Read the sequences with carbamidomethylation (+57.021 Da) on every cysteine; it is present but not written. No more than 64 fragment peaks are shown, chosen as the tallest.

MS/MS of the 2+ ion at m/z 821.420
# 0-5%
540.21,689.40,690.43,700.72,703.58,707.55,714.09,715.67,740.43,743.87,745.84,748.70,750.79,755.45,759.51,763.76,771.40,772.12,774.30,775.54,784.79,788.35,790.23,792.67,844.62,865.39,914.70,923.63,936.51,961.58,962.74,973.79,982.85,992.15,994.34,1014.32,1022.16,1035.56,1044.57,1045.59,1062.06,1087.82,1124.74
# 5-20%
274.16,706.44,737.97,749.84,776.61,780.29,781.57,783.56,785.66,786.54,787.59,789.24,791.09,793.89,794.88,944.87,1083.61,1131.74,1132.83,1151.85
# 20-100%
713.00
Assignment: GCPPGSLETLQLDVR
Confidence: 85%
Formula: C69H116N20O24S; Explained intensity: 28%; Backbone bonds with an ion: 3 of 14
Annotated peaks:
274.16,y2+
844.62,y7+
713.00,y13++
780.29,b8-H2O+

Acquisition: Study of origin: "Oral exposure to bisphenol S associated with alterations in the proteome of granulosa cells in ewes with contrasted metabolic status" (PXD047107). The sample analysed here came from Ovis aries. Experimental condition: strain: Ile-de-France; material: granulosa cells from preovulatory follicles; fraction: gel band 1. Cleaved with trypsin. Mass spectrometer used: LTQ Orbitrap Velos. The fragment scans are low resolution (about ±0.5 m/z).